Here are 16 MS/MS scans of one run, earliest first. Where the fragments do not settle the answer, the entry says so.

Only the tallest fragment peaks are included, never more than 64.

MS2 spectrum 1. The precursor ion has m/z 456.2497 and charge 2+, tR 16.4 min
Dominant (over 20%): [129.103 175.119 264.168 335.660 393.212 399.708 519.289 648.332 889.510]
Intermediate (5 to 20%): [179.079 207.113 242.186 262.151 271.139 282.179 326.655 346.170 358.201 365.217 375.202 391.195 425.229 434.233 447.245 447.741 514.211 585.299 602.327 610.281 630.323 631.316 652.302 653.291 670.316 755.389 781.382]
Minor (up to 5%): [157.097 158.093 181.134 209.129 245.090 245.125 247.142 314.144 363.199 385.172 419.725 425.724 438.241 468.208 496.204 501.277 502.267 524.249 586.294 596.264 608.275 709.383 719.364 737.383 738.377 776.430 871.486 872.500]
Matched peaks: {"158.09": "y1-NH3", "175.12": "y1", "242.19": "b2", "326.66": "y5-H2O++", "335.66": "y5++", "365.22": "a3", "375.20": "b3-H2O", "391.20": "y3", "393.21": "b3", "447.25": "precursor-H2O++", "447.74": "precursor-NH3++", "496.20": "int. E(+21.98)KTD", "501.28": "y4-H2O", "502.27": "y4-NH3", "519.29": "y4", "652.30": "y5-H2O", "653.29": "y5-NH3", "670.32": "y5", "709.38": "a6", "737.38": "b6"}
Putative peptide: KIEKTDR, carrying a sodium ion in place of a proton (+21.982 Da) at an undetermined site, probability 70%; or IKEKTDR plus a sodium ion in place of a proton (+21.982 Da), site not determined, probability 20%

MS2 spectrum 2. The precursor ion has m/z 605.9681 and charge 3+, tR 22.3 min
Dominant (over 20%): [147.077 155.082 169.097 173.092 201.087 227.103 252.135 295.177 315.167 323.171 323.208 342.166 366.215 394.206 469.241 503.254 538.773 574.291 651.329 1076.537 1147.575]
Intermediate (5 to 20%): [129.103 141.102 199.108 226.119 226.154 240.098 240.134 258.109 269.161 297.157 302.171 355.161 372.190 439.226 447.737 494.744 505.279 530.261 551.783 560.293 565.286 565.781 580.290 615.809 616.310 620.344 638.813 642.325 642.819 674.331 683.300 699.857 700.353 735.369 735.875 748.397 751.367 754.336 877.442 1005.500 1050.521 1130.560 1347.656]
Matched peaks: {"147.08": "y2", "173.09": "a2", "201.09": "b2", "226.12": "int. APG", "240.13": "int. AAP", "252.14": "int. PGP", "297.16": "y4-H2O", "315.17": "y4", "323.17": "int. APGP", "323.21": "int. PPK", "355.16": "int. PEQ", "372.19": "y5", "394.21": "int. PGPAA", "469.24": "y6", "505.28": "b5-H2O", "530.26": "b10-H2O++", "620.34": "int. PPKAPE", "638.81": "b12++", "674.33": "b13++", "683.30": "int. PEQEQA", "751.37": "b15++", "1347.66": "b13"}
Putative peptide: AEPPKAPEQEQAAPGPAAG, probability 85%
Explained intensity: 41% | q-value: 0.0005 | Source protein: Brain acid soluble protein 1 (BASP1, P80723) | Protein positions: 98-116 | Cleavage: one end was not made by the enzyme | Residues the ladder does not order: A1-E2, P3-A12, P16-A17, A18-G19

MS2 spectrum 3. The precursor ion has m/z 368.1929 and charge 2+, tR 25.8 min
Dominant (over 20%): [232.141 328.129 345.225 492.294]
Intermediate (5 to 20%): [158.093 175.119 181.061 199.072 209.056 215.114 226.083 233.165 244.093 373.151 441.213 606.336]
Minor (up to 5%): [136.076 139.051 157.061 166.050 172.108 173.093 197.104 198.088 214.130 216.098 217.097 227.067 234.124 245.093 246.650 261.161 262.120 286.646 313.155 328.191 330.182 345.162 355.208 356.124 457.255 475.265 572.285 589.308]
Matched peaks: {"158.09": "y1-NH3", "175.12": "y1", "214.13": "y2-H2O", "215.11": "y2-NH3", "216.10": "a3", "226.08": "b3-H2O", "232.14": "y2", "233.17": "int. FI-CO", "244.09": "b3", "246.65": "y4++", "261.16": "int. FI", "345.23": "y3", "373.15": "b4-H2O", "475.27": "y4-NH3", "492.29": "y4", "589.31": "y5-H2O"}
Putative peptide: GADFIGR, probability 90%
Explained intensity: 68% | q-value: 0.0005 | Source protein: Adhesion G protein-coupled receptor L2 (ADGRL2, O95490) | Protein positions: 737-743 | Cleavage: one end was not made by the enzyme | Residues the ladder does not order: G1-D3

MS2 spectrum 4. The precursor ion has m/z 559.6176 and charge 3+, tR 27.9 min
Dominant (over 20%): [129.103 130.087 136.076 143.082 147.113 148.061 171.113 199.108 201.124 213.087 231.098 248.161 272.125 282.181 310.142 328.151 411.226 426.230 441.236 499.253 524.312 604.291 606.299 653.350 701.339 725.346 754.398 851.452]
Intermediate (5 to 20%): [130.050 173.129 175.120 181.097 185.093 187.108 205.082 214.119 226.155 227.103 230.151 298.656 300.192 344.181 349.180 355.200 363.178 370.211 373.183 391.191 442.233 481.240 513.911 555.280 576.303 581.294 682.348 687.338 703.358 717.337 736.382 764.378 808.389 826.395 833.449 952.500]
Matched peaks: {"129.10": "y1-H2O", "130.09": "y1-NH3", "136.08": "imm Y", "147.11": "y1", "171.11": "int. TP-CO", "181.10": "int. TP-H2O", "199.11": "int. TP", "213.09": "int. ET-H2O", "214.12": "a2", "226.16": "int. PK", "227.10": "int. EP", "230.15": "y2-H2O", "231.10": "int. ET", "248.16": "y2", "298.66": "b5++", "310.14": "int. PET-H2O", "328.15": "int. PET", "344.18": "int. TEL", "355.20": "int. PKE", "363.18": "b6++", "370.21": "b3", "411.23": "y3", "426.23": "y7++", "441.24": "int. PTEL", "481.24": "b4-H2O", "499.25": "b4", "524.31": "y4", "581.29": "y10-NH3++", "653.35": "y5", "682.35": "int. PKEPET", "725.35": "b6", "736.38": "y6-H2O", "754.40": "y6", "808.39": "b7-H2O", "826.40": "b7", "833.45": "y7-H2O", "851.45": "y7", "952.50": "y8"}
Putative peptide: (+57.02)-SPKEPETPTELYTK, probability 45%; or SPK(+57.02)EPETPTELYTK, probability 25%; or SPKE(+57.02)PETPTELYTK, probability 5%

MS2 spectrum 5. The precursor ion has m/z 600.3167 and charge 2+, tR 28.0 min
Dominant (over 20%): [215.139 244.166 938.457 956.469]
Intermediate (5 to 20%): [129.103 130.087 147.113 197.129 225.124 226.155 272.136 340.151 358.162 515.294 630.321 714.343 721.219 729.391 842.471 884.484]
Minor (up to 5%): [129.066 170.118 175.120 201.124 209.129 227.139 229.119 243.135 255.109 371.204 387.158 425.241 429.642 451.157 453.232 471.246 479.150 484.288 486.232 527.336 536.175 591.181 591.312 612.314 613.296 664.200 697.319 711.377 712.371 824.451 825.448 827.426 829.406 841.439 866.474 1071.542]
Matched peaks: {"129.10": "y1-H2O", "130.09": "y1-NH3", "147.11": "y1", "201.12": "int. ID-CO", "215.14": "a2", "225.12": "b2-H2O", "226.16": "y2-H2O", "227.14": "y2-NH3", "229.12": "int. ID", "243.14": "b2", "244.17": "y2", "272.14": "int. N(+0.98)R", "340.15": "b3-H2O", "358.16": "b3", "371.20": "int. VN(+0.98)R", "453.23": "b4-H2O", "471.25": "b4", "484.29": "int. LVN(+0.98)R", "486.23": "int. VN(+0.98)RD", "515.29": "y4", "591.31": "precursor-H2O++", "612.31": "y5-H2O", "613.30": "y5-NH3", "630.32": "y5", "711.38": "y6-H2O", "729.39": "y6", "825.45": "y7-NH3", "841.44": "b7", "842.47": "y7", "938.46": "b8-H2O", "956.47": "b8"}
Putative peptide: EIDLVN(+0.98)RDPK, probability 99%
Explained intensity: 83% | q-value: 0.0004 | Residues the ladder does not order: E1-I2

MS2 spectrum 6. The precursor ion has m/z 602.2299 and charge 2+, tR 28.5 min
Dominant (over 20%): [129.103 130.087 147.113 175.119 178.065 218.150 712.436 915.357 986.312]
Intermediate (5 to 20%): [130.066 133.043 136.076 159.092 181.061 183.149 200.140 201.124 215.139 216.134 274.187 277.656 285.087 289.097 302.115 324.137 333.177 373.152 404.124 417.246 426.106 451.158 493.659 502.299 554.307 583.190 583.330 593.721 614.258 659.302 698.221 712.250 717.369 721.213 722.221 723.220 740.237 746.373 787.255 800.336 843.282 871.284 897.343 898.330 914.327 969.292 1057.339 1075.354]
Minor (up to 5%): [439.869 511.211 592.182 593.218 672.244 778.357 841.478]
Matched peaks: -
Putative peptide: not identified

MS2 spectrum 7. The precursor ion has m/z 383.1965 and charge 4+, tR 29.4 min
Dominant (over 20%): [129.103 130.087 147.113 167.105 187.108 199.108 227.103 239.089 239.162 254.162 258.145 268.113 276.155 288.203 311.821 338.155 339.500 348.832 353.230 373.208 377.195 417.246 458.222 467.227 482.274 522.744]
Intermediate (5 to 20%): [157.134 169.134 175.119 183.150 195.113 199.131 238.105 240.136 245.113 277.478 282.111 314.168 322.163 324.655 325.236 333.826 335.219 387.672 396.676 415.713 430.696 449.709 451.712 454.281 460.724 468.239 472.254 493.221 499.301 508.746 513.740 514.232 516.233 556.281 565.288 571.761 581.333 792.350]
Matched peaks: -
Putative peptide: unknown

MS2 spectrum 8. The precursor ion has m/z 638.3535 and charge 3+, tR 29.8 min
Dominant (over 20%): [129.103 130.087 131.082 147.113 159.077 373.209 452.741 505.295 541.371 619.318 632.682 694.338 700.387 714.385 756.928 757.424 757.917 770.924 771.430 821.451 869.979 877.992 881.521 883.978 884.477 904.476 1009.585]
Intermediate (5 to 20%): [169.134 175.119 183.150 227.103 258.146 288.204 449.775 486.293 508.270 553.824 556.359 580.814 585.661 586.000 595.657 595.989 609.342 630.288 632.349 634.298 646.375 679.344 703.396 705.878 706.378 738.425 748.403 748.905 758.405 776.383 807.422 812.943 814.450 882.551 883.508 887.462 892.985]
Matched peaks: {"129.10": "y1-H2O", "130.09": "y1-NH3", "131.08": "a2", "147.11": "y1", "159.08": "b2", "227.10": "int. PE", "258.15": "y2-H2O", "373.21": "y3", "452.74": "y8++", "486.29": "y4", "505.30": "b9++", "553.82": "b10++", "556.36": "b5", "585.66": "y15+++", "586.00": "y15+++ M+1", "609.34": "y16+++", "632.35": "precursor-H2O+++", "632.68": "precursor-NH3+++", "694.34": "y6", "705.88": "b13-NH3++", "706.38": "b13-NH3++ M+1", "714.39": "b13++", "748.40": "y13-H2O++", "748.91": "y13-H2O++ M+1", "770.92": "b14++", "771.43": "b14++ M+1", "807.42": "y7", "812.94": "y14-NH3++", "821.45": "y14++", "877.99": "y15++", "881.52": "b8", "883.98": "b16++", "884.48": "b16++ M+1", "904.48": "y8", "1009.59": "b9"}
Putative peptide: SALKRPVEQPLGEIPEK plus a sodium ion in place of a proton (+21.982 Da), site not determined, probability 90%
Source protein: Gap junction alpha-8 protein (GJA8, P48165) | Protein positions: 234-250

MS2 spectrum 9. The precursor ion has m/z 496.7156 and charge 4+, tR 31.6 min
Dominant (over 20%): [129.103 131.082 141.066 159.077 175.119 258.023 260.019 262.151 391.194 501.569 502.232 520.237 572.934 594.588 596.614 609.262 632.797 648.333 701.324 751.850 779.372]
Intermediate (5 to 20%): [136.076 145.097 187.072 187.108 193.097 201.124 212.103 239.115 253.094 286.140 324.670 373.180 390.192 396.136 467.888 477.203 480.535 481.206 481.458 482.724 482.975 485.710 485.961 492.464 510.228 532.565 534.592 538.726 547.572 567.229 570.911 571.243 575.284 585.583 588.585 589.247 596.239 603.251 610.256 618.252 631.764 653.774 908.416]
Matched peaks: {"131.08": "a2", "141.07": "b2-H2O", "159.08": "b2", "175.12": "y1", "201.12": "int. VT", "212.10": "b3-H2O", "239.12": "int. TH", "253.09": "int. HD", "262.15": "y2", "324.67": "y5++", "373.18": "y3-H2O", "390.19": "y6++", "391.19": "y3", "467.89": "y11+++", "492.46": "precursor-NH3++++", "501.57": "y12+++", "502.23": "y4-H2O", "510.23": "y8-NH3++", "520.24": "y4", "534.59": "y13+++", "538.73": "b10++", "575.28": "y9++", "585.58": "y14+++", "609.26": "y15+++", "632.80": "y10++", "648.33": "y5", "701.32": "y11++", "751.85": "y12++", "779.37": "y6", "908.42": "y7"}
Putative peptide: GTADVTHDLQEMKEESR and a calcium ion in place of two protons (+37.947 Da), position not fixed by the fragments, probability 90%
Source protein: Solute carrier family 2, facilitated glucose transporter member 1 (SLC2A1, P11166) | Protein positions: 233-249

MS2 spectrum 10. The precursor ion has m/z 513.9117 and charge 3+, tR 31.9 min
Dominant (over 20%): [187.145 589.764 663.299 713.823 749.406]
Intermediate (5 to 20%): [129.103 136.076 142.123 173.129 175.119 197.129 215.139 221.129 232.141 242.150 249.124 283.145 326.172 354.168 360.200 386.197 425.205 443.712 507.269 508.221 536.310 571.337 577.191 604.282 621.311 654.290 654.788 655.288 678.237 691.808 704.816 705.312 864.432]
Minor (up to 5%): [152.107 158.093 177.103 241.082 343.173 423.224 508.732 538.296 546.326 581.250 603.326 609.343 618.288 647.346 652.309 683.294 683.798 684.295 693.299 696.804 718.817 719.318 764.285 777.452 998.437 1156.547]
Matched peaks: {"136.08": "imm Y", "158.09": "y1-NH3", "175.12": "y1", "187.15": "a2", "197.13": "b2-H2O", "215.14": "b2", "221.13": "int. TF-CO", "232.14": "y2", "249.12": "int. TF", "343.17": "y3-NH3", "360.20": "y3", "507.27": "y4", "577.19": "int. FYE(+21.98)D", "581.25": "y9-NH3++", "589.76": "y9++", "604.28": "y5-NH3", "621.31": "y5", "654.29": "y10-H2O++", "663.30": "y10++", "704.82": "y11-H2O++", "705.31": "y11-NH3++", "713.82": "y11++", "749.41": "y6", "864.43": "y7", "998.44": "y8-NH3"}
Putative peptide: ITFYEDKNFQGR, carrying a sodium ion in place of a proton (+21.982 Da) at an undetermined site, probability 90%
Source protein: Gamma-crystallin S (CRYGS, P22914) | Protein positions: 8-19

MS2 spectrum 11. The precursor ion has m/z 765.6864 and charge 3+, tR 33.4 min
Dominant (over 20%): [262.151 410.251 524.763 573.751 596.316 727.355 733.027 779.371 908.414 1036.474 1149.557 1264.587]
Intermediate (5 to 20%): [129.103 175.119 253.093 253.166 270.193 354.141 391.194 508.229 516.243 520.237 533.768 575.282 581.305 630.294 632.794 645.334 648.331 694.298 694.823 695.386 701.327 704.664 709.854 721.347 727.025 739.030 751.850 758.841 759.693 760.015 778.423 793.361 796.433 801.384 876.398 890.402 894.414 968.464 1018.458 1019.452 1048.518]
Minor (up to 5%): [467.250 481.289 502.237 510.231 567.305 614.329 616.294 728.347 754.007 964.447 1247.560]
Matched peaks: {"175.12": "y1", "253.09": "int. HD", "253.17": "b2-NH3", "262.15": "y2", "270.19": "b2", "354.14": "int. THD", "391.19": "y3", "410.25": "b4-H3PO4", "467.25": "b9-H3PO4++", "481.29": "b5-H3PO4", "502.24": "int. LQEM", "508.23": "b4", "510.23": "y8-NH3++", "516.24": "b9++", "520.24": "y4", "524.76": "b10-H3PO4++", "573.75": "b10++", "575.28": "y9++", "581.31": "b11-H3PO4++", "596.32": "b6-H3PO4", "630.29": "b11++", "632.79": "y10++", "645.33": "b12-H3PO4++", "648.33": "y5", "694.30": "b6", "695.39": "b7-H3PO4", "701.33": "y11++", "709.85": "b13-H3PO4++", "733.03": "precursor-H3PO4+++", "751.85": "y12++", "758.84": "b13++", "760.02": "precursor-NH3+++", "779.37": "y6", "793.36": "b7", "796.43": "b8-H3PO4", "801.38": "y13++", "876.40": "b8-H2O", "890.40": "y7-H2O", "894.41": "b8", "908.41": "y7", "964.45": "y17-H3PO4++", "968.46": "b17-H3PO4++", "1018.46": "y8-H2O", "1019.45": "y8-NH3", "1036.47": "y8", "1048.52": "b10-H3PO4", "1149.56": "y9", "1247.56": "y10-NH3", "1264.59": "y10"}
Putative peptide: LRGT(+79.97)ADVTHDLQEMKEESR, probability 98%
Explained intensity: 87% | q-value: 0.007 | Source protein: Solute carrier family 2, facilitated glucose transporter member 1 (SLC2A1, P11166) | Protein positions: 231-249 | Residues the ladder does not order: L1-R2, G3-T4, A5-D6

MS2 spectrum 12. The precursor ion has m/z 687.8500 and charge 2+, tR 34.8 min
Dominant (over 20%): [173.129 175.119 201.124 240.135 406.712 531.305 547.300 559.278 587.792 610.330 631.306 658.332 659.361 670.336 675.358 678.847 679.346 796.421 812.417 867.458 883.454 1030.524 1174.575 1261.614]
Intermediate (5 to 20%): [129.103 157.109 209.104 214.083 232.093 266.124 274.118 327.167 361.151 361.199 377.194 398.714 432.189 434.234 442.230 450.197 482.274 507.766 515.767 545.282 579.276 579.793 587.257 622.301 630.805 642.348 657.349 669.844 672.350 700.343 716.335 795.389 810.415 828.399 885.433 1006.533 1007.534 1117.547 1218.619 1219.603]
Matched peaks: {"157.11": "y1-H2O", "173.13": "a2", "175.12": "y1", "201.12": "b2", "209.10": "int. AH", "214.08": "int. SGS-H2O", "232.09": "int. SGS", "240.14": "b3-H2O", "266.12": "int. HQ", "327.17": "b4-H2O", "377.19": "y2", "406.71": "y6++", "442.23": "y7++", "515.77": "y8++", "547.30": "y4", "559.28": "y9++", "579.28": "y10-NH3++", "587.79": "y10++", "622.30": "y11-H2O++", "631.31": "y11++", "658.33": "y5-NH3", "672.35": "a7", "675.36": "y5", "678.85": "precursor-H2O++", "700.34": "b7", "795.39": "y6-NH3", "812.42": "y6", "828.40": "b8", "883.45": "y7", "1030.52": "y8", "1117.55": "y9", "1174.58": "y10", "1261.61": "y11"}
Putative peptide: LSGSFAHQGLW(+15.99)R, probability 70%

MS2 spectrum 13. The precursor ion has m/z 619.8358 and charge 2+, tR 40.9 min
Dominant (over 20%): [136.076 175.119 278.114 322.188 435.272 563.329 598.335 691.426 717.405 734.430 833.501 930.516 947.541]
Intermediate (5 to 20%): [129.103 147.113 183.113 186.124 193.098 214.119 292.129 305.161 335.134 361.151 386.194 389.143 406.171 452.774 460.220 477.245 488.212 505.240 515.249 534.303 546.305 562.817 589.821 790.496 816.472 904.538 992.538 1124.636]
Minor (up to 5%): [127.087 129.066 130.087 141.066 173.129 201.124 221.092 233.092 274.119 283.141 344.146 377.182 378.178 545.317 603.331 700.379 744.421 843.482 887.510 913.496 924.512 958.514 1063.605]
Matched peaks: {"129.07": "b2", "136.08": "imm Y", "175.12": "y1", "186.12": "int. NV-CO", "193.10": "int. GY-CO", "214.12": "int. NV", "221.09": "int. GY", "274.12": "b3-H2O", "278.11": "int. YN", "292.13": "b3", "305.16": "y2-NH3", "322.19": "y2", "335.13": "int. GYN", "377.18": "int. YNV", "378.18": "a4", "389.14": "b4-NH3", "406.17": "b4", "435.27": "y3", "477.25": "a5", "488.21": "b5-NH3", "505.24": "b5", "545.32": "y4-H2O", "546.31": "y4-NH3", "563.33": "y4", "717.41": "y5-NH3", "734.43": "y5", "816.47": "y6-NH3", "833.50": "y6", "930.52": "y7-NH3", "947.54": "y7"}
Putative peptide: AGYNVK(+43.01)QLFR, probability 90%
Explained intensity: 67% | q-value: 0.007 | Residues the ladder does not order: A1-G2

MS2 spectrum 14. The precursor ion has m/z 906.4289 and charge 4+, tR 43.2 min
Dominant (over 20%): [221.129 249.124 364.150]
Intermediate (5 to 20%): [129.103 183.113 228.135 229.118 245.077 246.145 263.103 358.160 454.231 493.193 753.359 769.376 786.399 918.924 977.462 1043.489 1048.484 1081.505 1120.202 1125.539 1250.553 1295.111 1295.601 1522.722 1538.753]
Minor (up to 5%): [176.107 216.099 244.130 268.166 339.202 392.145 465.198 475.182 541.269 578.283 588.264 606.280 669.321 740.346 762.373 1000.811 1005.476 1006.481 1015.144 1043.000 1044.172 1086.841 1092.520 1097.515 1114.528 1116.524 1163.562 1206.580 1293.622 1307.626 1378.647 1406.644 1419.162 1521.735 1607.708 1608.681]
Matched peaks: {"216.10": "int. SQ", "221.13": "a2", "228.14": "y2-H2O", "229.12": "y2-NH3", "244.13": "int. DK", "245.08": "int. DE", "246.15": "y2", "249.12": "b2", "263.10": "int. FD", "268.17": "int. PLG", "339.20": "int. PLGA", "358.16": "int. DEI", "364.15": "b3", "392.15": "int. FDE", "454.23": "int. PLGAD", "465.20": "a4", "475.18": "b4-H2O", "493.19": "b4", "578.28": "a5", "588.26": "b5-H2O", "606.28": "b5", "753.36": "int. PEELFH", "769.38": "y8-NH3", "786.40": "y8", "1006.48": "y29+++", "1044.17": "y30+++", "1097.52": "b31+++", "1125.54": "y32+++", "1419.16": "b26++", "1521.74": "y14-NH3", "1538.75": "y14"}
Putative peptide: TFDEIASGFRQGGASQ(+0.98)SDKTPEELFHPLGADSQV, probability 20%; or TFDEIASGFRQ(+0.98)GGASQSDKTPEELFHPLGADSQV, probability 20%

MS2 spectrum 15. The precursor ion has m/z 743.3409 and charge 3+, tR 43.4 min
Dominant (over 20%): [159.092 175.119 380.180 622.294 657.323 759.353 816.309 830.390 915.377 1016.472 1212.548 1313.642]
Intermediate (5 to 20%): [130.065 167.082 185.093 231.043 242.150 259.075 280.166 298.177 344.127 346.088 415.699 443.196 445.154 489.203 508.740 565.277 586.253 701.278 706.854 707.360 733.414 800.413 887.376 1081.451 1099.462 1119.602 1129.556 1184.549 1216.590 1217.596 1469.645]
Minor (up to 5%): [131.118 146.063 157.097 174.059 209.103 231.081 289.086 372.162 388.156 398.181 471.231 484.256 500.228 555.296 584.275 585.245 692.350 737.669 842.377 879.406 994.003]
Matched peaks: {"157.10": "int. PS-CO", "159.09": "imm W", "167.08": "int. PS-H2O", "175.12": "y1", "185.09": "int. PS", "209.10": "int. AH", "231.08": "a2", "259.08": "b2", "280.17": "int. PSL-H2O", "298.18": "int. PSL", "346.09": "int. DDD", "372.16": "b3", "380.18": "y6++", "415.70": "y7++", "445.15": "int. VDDD", "471.23": "b4", "484.26": "int. PSLW", "500.23": "y8-NH3++", "508.74": "y8++", "555.30": "int. PSLWA", "565.28": "y4", "586.25": "b5", "622.29": "y5", "657.32": "y11++", "692.35": "int. PSLWAH", "701.28": "b6", "706.85": "y12++", "707.36": "y12++ M+1", "737.67": "precursor-NH3+++", "759.35": "y6", "816.31": "b7", "830.39": "y7", "879.41": "y15++", "915.38": "b8", "1016.47": "y8", "1081.45": "b10-H2O", "1099.46": "b10", "1129.56": "y9", "1184.55": "a11", "1212.55": "b11", "1216.59": "y10", "1217.60": "y10 M+1", "1313.64": "y11"}
Putative peptide: M(+15.99)E(-18.01)IVDDDVPSLWAHGFQDR, probability 90%
Explained intensity: 86% | Source protein: Beta-crystallin B3 (CRYBB3, P26998) | Protein positions: 129-147 | Residues the ladder does not order: M1-E2, F16-D18

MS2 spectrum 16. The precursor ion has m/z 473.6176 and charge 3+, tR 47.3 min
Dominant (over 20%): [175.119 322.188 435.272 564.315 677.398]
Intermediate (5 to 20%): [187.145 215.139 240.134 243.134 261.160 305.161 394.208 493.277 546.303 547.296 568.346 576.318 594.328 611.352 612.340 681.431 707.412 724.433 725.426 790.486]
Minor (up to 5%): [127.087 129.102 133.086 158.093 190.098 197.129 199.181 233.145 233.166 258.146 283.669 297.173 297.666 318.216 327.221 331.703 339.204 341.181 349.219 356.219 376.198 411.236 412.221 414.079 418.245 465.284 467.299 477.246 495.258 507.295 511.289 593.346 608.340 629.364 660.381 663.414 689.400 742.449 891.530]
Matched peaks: {"158.09": "y1-NH3", "175.12": "y1", "187.15": "int. TI-CO", "197.13": "int. TI-H2O", "215.14": "int. TI", "233.17": "int. LF-CO", "240.13": "b2-H2O", "243.13": "int. LE", "258.15": "b2", "261.16": "int. LF", "305.16": "y2-NH3", "322.19": "y2", "339.20": "y5++", "356.22": "int. ILE", "411.24": "b3-H2O", "412.22": "b3-NH3", "418.25": "y3-NH3", "435.27": "y3", "511.29": "b4-NH3", "546.30": "y4-H2O", "564.32": "y4", "611.35": "b5-H2O", "612.34": "b5-NH3", "629.36": "b5", "660.38": "y5-NH3", "677.40": "y5", "724.43": "b6-H2O", "725.43": "b6-NH3", "742.45": "b6", "790.49": "y6", "891.53": "y7"}
Putative peptide: EKK(+43.01)VTILELFR, probability 85%
Explained intensity: 75% | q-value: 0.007 | Source protein: Solute carrier family 2, facilitated glucose transporter member 1 (SLC2A1, P11166) | Protein positions: 254-264 | Residues the ladder does not order: E1-K2, K3-V4

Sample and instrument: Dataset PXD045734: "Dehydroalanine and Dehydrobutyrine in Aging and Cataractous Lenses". The sample derives from Homo sapiens. The study quantifies dehydroalanine and dehydrobutyrine modifications on human lens proteins as a function of donor age and age-related nuclear cataract. Lenses from donors of different age groups, with or without cataract, were dissected into regions and fractionated by solubility before label-free proteomics. Proteins were proteolysed with trypsin. Spectra were recorded on Q Exactive using HCD fragmentation.